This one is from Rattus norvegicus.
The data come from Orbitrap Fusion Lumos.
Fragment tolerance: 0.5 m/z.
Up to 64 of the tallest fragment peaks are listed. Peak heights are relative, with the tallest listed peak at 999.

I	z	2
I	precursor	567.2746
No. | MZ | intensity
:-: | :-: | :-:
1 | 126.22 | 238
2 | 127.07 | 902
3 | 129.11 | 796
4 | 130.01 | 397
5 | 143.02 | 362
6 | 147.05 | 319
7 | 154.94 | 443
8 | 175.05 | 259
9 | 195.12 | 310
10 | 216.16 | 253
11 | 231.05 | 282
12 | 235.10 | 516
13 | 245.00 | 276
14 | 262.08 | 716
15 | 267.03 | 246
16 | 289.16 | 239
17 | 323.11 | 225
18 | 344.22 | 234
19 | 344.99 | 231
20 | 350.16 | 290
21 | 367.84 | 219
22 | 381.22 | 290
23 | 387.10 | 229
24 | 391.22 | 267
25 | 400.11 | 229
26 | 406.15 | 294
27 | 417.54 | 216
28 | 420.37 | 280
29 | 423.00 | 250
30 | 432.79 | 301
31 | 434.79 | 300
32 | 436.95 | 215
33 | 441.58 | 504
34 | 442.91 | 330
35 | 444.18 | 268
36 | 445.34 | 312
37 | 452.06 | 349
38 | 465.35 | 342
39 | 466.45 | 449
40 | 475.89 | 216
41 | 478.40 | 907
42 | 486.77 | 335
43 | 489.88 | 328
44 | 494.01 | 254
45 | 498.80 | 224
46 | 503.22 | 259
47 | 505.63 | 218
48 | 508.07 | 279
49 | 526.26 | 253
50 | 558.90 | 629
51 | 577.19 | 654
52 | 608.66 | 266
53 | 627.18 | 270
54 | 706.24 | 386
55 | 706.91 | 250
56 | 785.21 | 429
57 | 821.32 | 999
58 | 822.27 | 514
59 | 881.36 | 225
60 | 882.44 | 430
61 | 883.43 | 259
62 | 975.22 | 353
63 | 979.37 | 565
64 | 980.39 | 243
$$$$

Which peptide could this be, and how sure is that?
AAK(ac)DEVSESR
Confidence: high

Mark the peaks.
{"y7": 821.32, "y2": 262.08, "y5": 577.19, "y7 M+1": 822.27, "y6": 706.24, "b2": 143.02, "y3": 391.22, "y1": 175.05, "y5++": 289.16, "a4": 400.11}

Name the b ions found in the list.
b2.